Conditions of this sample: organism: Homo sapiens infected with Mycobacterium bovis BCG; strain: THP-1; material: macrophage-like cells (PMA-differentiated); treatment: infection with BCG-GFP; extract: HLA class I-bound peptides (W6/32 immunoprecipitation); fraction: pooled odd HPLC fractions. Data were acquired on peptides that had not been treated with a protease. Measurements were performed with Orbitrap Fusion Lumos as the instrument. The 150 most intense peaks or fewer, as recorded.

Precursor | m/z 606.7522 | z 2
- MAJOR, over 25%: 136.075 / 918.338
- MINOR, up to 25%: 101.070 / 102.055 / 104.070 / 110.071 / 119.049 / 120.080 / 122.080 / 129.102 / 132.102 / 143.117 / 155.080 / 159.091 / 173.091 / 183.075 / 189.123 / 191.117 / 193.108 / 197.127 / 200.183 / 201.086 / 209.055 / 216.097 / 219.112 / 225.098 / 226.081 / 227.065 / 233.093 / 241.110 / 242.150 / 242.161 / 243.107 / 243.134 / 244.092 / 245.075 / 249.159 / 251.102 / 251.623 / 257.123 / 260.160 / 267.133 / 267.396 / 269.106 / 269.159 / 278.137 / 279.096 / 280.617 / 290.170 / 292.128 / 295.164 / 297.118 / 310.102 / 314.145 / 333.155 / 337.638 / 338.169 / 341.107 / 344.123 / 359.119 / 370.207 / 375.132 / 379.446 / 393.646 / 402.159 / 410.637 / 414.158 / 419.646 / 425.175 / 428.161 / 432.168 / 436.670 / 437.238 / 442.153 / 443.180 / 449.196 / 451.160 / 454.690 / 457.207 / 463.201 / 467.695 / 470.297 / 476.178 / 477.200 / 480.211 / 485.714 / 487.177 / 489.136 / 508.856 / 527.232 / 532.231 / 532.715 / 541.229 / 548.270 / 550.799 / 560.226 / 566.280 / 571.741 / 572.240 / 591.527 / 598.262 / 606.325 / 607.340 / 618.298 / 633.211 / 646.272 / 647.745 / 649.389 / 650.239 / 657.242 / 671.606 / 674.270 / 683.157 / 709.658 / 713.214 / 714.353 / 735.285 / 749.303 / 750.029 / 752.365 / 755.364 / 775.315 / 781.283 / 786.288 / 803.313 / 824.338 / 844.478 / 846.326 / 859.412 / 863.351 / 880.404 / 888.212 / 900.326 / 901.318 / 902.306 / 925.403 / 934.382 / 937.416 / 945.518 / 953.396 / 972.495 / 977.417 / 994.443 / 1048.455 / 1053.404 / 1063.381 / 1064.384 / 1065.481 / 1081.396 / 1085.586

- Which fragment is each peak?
  - 132.102: y1 +L
- 295.164: y2 +Y
- 269.106: b2 +HM
- 432.168: b3 +Y
- 560.226: b4 +Q
- 280.617: b4 2+
- 674.270: b5 +N
- 337.638: b5 2+
- 803.313: b6 +E
- 402.159: b6 2+
- 918.338: b7 +D
- 1081.396: b8 +Y
- 414.158: b3-H2O
- 657.242: b5-NH3
- 786.288: b6-NH3
- 393.646: b6-NH3 2+
- 900.326: b7-H2O
- 901.318: b7-NH3
- 451.160: b7-NH3 2+
- 1063.381: b8-H2O
- 241.110: a2
- 532.231: a4
- 646.272: a5
- 775.315: a6
- 1053.404: a8
- 216.097: internal-NE-CO
- 226.081: internal-NE-H2O
- 227.065: internal-ED-H2O
- 243.107: internal-QN
- 244.092: internal-NE
- 245.075: internal-ED
- 251.102: internal-DY-CO
- 279.096: internal-DY
- 292.128: internal-YQ
- 341.107: internal-NED-H2O
- 359.119: internal-NED
- 487.177: internal-QNED
- 101.070: imm(Q)
- 102.055: imm(E)
- 110.071: imm(H)
- 136.075: imm(Y)
- 1064.384: b8-H2O iso1

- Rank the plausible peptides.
  HMYQNEDYL - confident
Probably mixed in: KLLDSSTVTHL (2+), giving y2 269.159, y3 370.207, b4 470.297, b8 844.478, y8 859.412, b9 945.518, y9 972.495, y10 1085.586